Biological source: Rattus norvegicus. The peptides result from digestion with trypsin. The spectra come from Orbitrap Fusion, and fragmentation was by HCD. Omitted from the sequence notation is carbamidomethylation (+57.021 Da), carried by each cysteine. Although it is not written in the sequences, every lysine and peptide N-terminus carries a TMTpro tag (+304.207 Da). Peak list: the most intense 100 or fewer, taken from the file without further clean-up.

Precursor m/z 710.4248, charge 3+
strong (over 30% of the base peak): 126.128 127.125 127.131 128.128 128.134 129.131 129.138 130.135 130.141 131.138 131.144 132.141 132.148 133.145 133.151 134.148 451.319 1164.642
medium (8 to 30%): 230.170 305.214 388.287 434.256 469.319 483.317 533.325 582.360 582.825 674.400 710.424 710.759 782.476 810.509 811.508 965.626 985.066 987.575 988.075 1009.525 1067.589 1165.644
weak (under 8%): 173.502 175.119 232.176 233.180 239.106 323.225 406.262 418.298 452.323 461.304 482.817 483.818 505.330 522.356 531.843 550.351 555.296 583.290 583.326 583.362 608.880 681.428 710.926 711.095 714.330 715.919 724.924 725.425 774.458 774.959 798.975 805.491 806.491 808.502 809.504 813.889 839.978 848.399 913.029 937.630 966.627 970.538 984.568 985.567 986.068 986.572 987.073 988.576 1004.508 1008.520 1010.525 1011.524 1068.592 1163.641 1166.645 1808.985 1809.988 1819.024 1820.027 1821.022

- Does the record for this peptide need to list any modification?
  No reportable modification.

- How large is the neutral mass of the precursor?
  2128.253 Da. Working: subtract the proton mass 1.00728 from the m/z, then multiply by 3.

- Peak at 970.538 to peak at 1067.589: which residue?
  Gap 97.051: proline (P), residue mass 97.053.

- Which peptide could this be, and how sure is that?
  1. EVKPPGMTVMK, high

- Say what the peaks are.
  y1 (451.319), y2 (582.360), y3 (681.428), y4 (782.476), y6 (970.538), y7 (1067.589), y8 (1164.642), y8^2+ (582.825), y9^2+ (798.975), b1 (434.256), b2 (533.325), b3 (965.626), b3^2+ (483.317), b4^2+ (531.843), b6^2+ (608.880), b7^2+ (674.400), b8^2+ (724.924), b9^2+ (774.458), b10^2+ (839.978), b8-18^2+ (715.919), a1 (406.262), a2 (505.330), a3 (937.630), prec^3+ (710.424), internal PPGMTV (583.290), tag ion (305.214), reporter (126.128), reporter (127.125), reporter (127.131), reporter (128.128), reporter (128.134), reporter (129.131), reporter (129.138), reporter (130.135), reporter (130.141), reporter (131.138), reporter (131.144), reporter (132.141), reporter (132.148), reporter (133.145), reporter (133.151), reporter (134.148), y1 isotope (452.323), b3^2+ isotope (483.818), y8^2+ isotope (583.326), prec^3+ isotope (710.759), prec^3+ 2nd isotope (711.095), b8^2+ isotope (725.425), b9^2+ isotope (774.959), b3 isotope (966.627), y7 isotope (1068.592), y8 isotope (1165.644), y8 2nd isotope (1166.645)